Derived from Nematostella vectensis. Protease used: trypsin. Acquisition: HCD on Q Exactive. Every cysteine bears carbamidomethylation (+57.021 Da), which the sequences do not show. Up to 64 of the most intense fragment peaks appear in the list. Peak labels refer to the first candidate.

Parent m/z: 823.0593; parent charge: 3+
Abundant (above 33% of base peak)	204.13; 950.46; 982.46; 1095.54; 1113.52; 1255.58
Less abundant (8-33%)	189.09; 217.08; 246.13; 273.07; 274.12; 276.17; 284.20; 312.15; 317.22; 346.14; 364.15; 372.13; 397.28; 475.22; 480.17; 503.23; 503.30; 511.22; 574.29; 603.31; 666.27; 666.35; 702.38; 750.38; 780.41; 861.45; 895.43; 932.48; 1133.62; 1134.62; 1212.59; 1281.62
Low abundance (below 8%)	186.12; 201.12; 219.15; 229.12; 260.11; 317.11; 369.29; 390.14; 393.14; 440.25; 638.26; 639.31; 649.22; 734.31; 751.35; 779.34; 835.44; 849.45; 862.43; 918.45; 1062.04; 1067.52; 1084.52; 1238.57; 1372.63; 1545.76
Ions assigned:
y2: 204.13
y3: 317.22
y4: 503.30
y6: 780.41
y7: 895.43
y8: 982.46
y9: 1095.54
y10: 1255.58
b2: 217.08
b3: 364.15
b4: 511.22
b5: 639.31
b7: 835.44
b8: 950.46
b9: 1113.52
b10: 1212.59
b11: 1372.63
y2-18: 186.12
b3-18: 346.14
a2: 189.09
int IS: 201.12
int CI-28: 246.13
int VC: 260.11
int CI: 274.12
int FK: 276.17
int PVD: 312.15
int SDN: 317.11
int DNY: 393.14
int KPVD: 440.25
int PVDY: 475.22
int SDNY: 480.17
int PVDYV: 574.29
Possible sequences:
1. DTFFKPVDYVCISDNYWLGK	confident, 99%
Elemental formula: C116H163N25O33S; Precursor error: -0.2 ppm; Explained intensity: 71%; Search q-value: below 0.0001; Species: Nematostella vectensis; Neutral mass: 2466.156 Da; Stretches of unproven order: D1-T2, P6-V7, N15-Y16, G19-K20